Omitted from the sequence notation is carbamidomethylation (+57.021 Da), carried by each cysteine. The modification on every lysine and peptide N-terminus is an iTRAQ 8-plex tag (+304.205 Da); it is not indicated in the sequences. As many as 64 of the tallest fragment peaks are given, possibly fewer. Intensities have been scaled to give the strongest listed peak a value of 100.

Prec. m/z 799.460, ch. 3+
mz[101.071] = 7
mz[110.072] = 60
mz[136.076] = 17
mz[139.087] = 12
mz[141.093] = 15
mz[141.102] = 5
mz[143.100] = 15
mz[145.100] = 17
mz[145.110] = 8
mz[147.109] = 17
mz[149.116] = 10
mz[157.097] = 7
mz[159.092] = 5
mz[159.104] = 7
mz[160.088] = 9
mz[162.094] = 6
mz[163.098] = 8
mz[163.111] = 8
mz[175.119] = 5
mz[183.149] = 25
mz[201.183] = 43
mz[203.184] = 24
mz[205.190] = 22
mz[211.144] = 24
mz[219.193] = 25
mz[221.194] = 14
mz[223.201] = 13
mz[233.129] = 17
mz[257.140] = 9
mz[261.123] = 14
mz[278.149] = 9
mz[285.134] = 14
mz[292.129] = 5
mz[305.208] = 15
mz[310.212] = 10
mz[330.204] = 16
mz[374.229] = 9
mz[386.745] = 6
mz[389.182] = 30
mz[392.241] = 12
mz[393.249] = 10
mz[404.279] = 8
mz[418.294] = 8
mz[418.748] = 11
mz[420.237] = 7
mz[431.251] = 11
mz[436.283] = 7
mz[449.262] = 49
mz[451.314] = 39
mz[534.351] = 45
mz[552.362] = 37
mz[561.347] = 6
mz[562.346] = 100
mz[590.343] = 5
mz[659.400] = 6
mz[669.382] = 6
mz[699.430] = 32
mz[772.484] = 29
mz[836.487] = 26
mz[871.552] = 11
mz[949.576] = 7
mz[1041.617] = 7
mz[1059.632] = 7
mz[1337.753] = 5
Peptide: SGIPIVTSPYQIHFTK (confidence 99%)
Modifications: only the fixed ones; Theoretical neutral mass: 2395.3725 Da; Matched intensity: 64%; Backbone bonds with an ion: 12 of 15; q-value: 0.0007; From protein: Complement C3 (C3, P01024); Location: 344-359; Organism: Homo sapiens
Matched peaks: {"y1+ +K": 451.31, "y2+ +T": 552.36, "y3+ +F": 699.43, "y4+ +H": 836.49, "y4++": 418.75, "y5+ +I": 949.58, "y8+ +PYQ": 1337.75, "y8++": 669.38, "b1+ +S": 392.24, "b2+ +G": 449.26, "b3+ +I": 562.35, "b4+ +P": 659.40, "b5+ +I": 772.48, "b6+ +V": 871.55, "b8+ +TS": 1059.63, "b2-H2O+": 431.25, "b8-H2O+": 1041.62, "a3+": 534.35, "int(IP-CO)": 183.15, "int(IP)": 211.14, "int(PY-CO)": 233.13, "int(HF-CO)": 257.14, "int(PY)": 261.12, "int(HF)": 285.13, "int(YQ)": 292.13, "int(PIV)": 310.21, "int(PYQ)": 389.18, "imm(Q)": 101.07, "imm(H)": 110.07, "imm(Y)": 136.08, "tag ion": 305.21}

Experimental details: The sample was obtained from Homo sapiens. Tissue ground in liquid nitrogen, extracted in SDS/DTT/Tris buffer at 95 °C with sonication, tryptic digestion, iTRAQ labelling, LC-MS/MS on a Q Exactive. Sample conditions: material: uterosacral ligament connective tissue. Peptides were generated by digestion with trypsin. Tandem mass spectra were obtained on Q Exactive.